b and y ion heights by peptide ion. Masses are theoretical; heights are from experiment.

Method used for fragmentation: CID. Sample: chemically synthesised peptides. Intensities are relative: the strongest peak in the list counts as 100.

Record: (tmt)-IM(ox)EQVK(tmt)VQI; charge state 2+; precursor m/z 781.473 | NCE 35
343.254;17 = b1+
359.229;5 = y3+
490.290;3 = b2+
602.362;52 = b6++
619.332;36 = b3+
651.896;67 = b7++
715.926;64 = b8++
716.487;100 = y4+
747.391;6 = b4+
815.555;7 = y5+
846.459;9 = b5+
943.614;16 = y6+
1072.656;9 = y7+
1203.717;7 = b6+
1219.692;13 = y8+
1302.786;2 = b7+

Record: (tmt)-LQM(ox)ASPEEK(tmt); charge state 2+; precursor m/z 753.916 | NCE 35
343.254;40 = b1+
376.276;40 = y1+
471.313;40 = b2+
505.318;50 = y2+
618.348;20 = b3+
689.385;20 = b4+
731.414;100 = y4+
776.417;30 = b5+
818.446;50 = y5+
889.483;40 = y6+
1002.513;30 = b7+
1036.518;20 = y7+
1131.555;30 = b8+
1164.577;20 = y8+

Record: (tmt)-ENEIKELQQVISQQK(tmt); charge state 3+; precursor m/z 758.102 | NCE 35
360.216;2 = y4++
376.276;35 = y1+
416.758;2 = y5++
466.292;2 = y6++
473.256;6 = b2+
486.764;13 = b6++
504.334;42 = y2+
530.322;7 = y7++
543.306;4 = b7++
594.351;4 = y8++
607.335;3 = b8++
632.393;30 = y3+
650.893;4 = y9++
671.364;26 = b9++
715.382;15 = b4+
719.425;85 = y4+
720.898;100 = b10++
777.440;21 = b11++
779.462;4 = y11++
820.956;16 = b12++
832.509;62 = y5+
836.004;2 = y12++
843.477;8 = b5+
884.986;25 = b13++
900.525;4 = y13++
931.577;12 = y6+
949.015;22 = b14++
957.547;9 = y14++
972.520;10 = b6+
1059.636;70 = y7+
1085.604;9 = b7+
1187.695;2 = y8+
1213.663;8 = b8+
1300.779;1 = y9+
1341.721;3 = b9+
1440.790;2 = b10+
1553.874;1 = b11+

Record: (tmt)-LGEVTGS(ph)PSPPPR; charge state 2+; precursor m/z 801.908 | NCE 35
272.172;8 = y2+
343.254;7 = b1+
369.224;5 = y3+
400.276;4 = b2+
466.277;92 = y4+
488.218;2 = y9++
529.318;34 = b3+
537.753;3 = y10++
553.309;2 = y5+
602.274;8 = y11++
628.387;13 = b4+
630.785;3 = y12++
650.362;100 = y6+
729.434;14 = b5+
786.456;6 = b6+
874.382;6 = y8+
953.454;4 = b7+
975.430;3 = y9+
1074.498;25 = y10+
1137.539;6 = b9+
1203.541;2 = y11+
1234.592;2 = b10+
1260.562;5 = y12+
1331.645;1 = b11+
1428.697;5 = b12+

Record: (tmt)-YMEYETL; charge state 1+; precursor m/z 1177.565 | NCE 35
393.234;11 = b1+
524.274;14 = b2+
653.317;54 = b3+
654.298;2 = y5+
816.380;43 = b4+
945.423;100 = b5+
1046.470;46 = b6+

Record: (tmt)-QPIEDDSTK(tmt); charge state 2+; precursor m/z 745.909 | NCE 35
358.229;44 = b1+
376.276;12 = y1+
455.282;3 = b2+
477.323;5 = y2+
518.772;1 = y7++
564.355;54 = y3+
567.298;6 = y8++
568.366;8 = b3+
679.382;34 = y4+
697.408;12 = b4+
794.409;13 = y5+
812.435;28 = b5+
923.452;11 = y6+
927.462;40 = b6+
1014.494;2 = b7+
1036.536;4 = y7+
1115.542;5 = b8+
1133.589;100 = y8+

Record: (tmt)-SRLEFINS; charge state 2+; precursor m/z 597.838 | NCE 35
220.093;3 = y2+
358.219;20 = b4++
431.753;12 = b5++
473.303;2 = b2+
480.245;2 = y4+
488.295;23 = b6++
545.316;100 = b7++
586.387;1 = b3+
715.430;5 = b4+
862.498;6 = b5+
878.473;1 = y7+
975.582;11 = b6+

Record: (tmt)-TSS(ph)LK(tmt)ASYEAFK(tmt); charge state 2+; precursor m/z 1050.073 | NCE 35
331.218;4 = b1+
376.276;52 = y1+
418.250;10 = b2+
487.263;32 = y6++
522.782;2 = y7++
523.344;40 = y2+
563.817;3 = b6++
594.381;100 = y3+
688.865;18 = b8++
698.332;2 = b4+
701.411;6 = y8++
723.424;27 = y4+
753.386;3 = b9++
757.953;35 = y9++
788.905;3 = b10++
841.452;13 = y10++
862.439;75 = b11++
884.968;11 = y11++
886.487;52 = y5+
973.519;86 = y6+
1044.556;1 = y7+
1055.590;4 = b5+
1126.627;27 = b6+
1376.723;5 = b8+
1401.814;27 = y8+
1505.765;38 = b9+
1514.898;59 = y9+
1576.802;12 = b10+
1681.897;4 = y10+
1723.871;21 = b11+
1768.929;4 = y11+

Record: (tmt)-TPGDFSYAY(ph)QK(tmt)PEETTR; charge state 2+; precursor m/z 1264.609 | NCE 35
377.214;1 = y3+
485.292;4 = b3+
506.257;6 = y4+
600.319;61 = b4+
732.352;29 = y6+
747.387;6 = b5+
834.419;6 = b6+
847.903;2 = y11++
891.419;2 = y12++
898.937;2 = b11++
947.463;1 = b12++
964.953;24 = y13++
997.483;8 = b7+
1011.984;2 = b13++
1022.467;2 = y14++
1050.978;66 = y15++
1068.520;14 = b8+
1076.506;4 = b14++
1089.610;17 = y7+
1099.504;100 = y16++
1177.553;8 = b16++
1217.669;44 = y8+
1311.550;4 = b9+
1439.608;6 = b10+
1460.698;7 = y9+
1531.735;8 = y10+
1694.799;5 = y11+
1781.831;6 = y12+
1796.866;13 = b11+
1893.919;2 = b12+
1928.899;49 = y13+